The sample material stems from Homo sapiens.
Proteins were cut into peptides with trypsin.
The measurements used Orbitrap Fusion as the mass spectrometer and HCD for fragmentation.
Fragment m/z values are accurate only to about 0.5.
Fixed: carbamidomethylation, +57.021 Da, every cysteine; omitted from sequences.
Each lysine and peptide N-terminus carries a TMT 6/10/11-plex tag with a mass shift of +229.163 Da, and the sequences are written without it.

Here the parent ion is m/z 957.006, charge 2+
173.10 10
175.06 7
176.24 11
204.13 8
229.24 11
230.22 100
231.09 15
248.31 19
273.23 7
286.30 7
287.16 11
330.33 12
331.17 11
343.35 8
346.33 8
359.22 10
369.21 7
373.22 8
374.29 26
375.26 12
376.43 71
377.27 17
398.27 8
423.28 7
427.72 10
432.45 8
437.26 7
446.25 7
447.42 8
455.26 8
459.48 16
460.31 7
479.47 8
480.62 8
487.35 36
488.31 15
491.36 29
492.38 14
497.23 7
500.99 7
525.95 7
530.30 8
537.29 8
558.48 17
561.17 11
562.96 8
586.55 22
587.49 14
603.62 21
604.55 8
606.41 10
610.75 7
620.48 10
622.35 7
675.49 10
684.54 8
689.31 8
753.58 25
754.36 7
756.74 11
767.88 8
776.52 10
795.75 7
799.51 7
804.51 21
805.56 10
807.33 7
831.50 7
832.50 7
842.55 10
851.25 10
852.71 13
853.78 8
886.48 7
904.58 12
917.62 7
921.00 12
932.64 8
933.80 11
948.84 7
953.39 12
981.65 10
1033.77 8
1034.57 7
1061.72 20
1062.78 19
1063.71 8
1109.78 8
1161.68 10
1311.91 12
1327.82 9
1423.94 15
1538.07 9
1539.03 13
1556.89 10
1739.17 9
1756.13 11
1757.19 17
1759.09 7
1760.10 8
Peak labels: 376.43 is y1+ +K, 491.36 is y2+ +D, 606.41 is y3+ +D, 753.58 is y4+ +F, 852.71 is y5+ +V, 981.65 is y6+ +E, 1109.78 is y7+ +Q, 1327.82 is y8+ +W(diox), 287.16 is b1+ +G, 374.29 is b2+ +S, 487.35 is b3+ +I, 586.55 is b4+ +V, 804.51 is b5+ +W(diox), 932.64 is b6+ +Q, 1061.72 is b7+ +E, 1538.07 is b11+, 346.33 is a2+, 459.48 is a3+, 558.48 is a4+, 776.52 is a5+, 377.27 is y1+ isotope, 488.31 is b3+ isotope, 805.56 is b5+ isotope, 853.78 is y5+ isotope
ID: GSIVW(diox)QEVFDDK, 0.90
PTMs: dioxidation on W5; Calculated mass: 1911.9984 Da; Matched intensity: 34%; Bond coverage: 11 of 11; From protein: Beta-hexosaminidase subunit beta (HEXB, P07686); Residues: 401-412; Protein's organism: Homo sapiens